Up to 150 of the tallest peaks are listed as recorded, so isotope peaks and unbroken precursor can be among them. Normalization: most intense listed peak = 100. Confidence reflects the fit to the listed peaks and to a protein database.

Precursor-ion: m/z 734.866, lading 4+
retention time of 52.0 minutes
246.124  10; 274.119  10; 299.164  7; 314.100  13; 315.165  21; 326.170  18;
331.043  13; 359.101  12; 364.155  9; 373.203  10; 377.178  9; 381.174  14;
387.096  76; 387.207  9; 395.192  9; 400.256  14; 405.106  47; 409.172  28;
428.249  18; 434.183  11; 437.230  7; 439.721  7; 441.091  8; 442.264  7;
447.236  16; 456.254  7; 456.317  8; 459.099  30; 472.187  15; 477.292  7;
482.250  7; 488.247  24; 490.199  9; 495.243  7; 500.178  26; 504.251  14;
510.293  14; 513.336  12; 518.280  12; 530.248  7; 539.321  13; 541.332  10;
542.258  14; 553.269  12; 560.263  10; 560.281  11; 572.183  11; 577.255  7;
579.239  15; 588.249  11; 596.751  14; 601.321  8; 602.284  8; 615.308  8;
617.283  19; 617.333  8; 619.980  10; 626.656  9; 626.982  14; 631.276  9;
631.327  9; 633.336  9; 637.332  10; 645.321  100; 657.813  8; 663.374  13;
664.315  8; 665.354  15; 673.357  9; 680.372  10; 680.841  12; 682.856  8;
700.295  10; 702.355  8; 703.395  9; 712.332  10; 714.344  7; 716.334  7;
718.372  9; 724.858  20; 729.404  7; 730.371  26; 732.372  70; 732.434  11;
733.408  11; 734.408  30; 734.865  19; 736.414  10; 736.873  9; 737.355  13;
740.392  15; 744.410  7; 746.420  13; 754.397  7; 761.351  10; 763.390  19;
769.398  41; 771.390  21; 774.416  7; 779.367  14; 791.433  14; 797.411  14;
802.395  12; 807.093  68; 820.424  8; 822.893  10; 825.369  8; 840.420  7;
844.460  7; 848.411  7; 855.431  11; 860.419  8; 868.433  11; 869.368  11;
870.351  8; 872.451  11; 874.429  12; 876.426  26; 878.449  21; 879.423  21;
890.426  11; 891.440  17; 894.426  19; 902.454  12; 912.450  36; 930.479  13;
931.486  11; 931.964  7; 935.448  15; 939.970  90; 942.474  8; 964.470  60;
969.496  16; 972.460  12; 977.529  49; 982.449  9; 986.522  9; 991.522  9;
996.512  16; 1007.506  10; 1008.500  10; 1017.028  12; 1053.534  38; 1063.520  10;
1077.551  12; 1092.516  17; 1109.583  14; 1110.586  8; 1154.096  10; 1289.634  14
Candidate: EDC(+57.02)ILSLNIPLHEATNKDELEAFHK
Chance of being right: 90%
Modified residues: carbamidomethylation on C3
Share of listed intensity explained: 26%
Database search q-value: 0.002
What each peak is: 631.327 y5 | 744.410 y6 | 437.230 y7++ | 891.440 y15++ | 939.970 y16++ | 626.982 y16+++ | 996.512 y17++ | 1053.534 y18++ | 740.392 y19+++ | 769.398 y20+++ | 807.093 y21+++ | 405.106 b3 | 631.276 b5 | 855.431 y7-H2O | 657.813 y11-NH3++ | 387.096 b3-H2O | 500.178 b4-H2O | 700.295 b6-H2O | 730.371 precursor-H2O++++ | 734.865 precursor++++ | 315.165 int SLN | 387.207 int C(+57.02)IL | 428.249 int LSLN

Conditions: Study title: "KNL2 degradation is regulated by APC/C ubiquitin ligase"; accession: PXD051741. Taxonomy: Arabidopsis thaliana. Sample details: extract: IgG bead affinity purification, in-gel tryptic digest. Digestion enzyme: trypsin. Data were collected on maXis.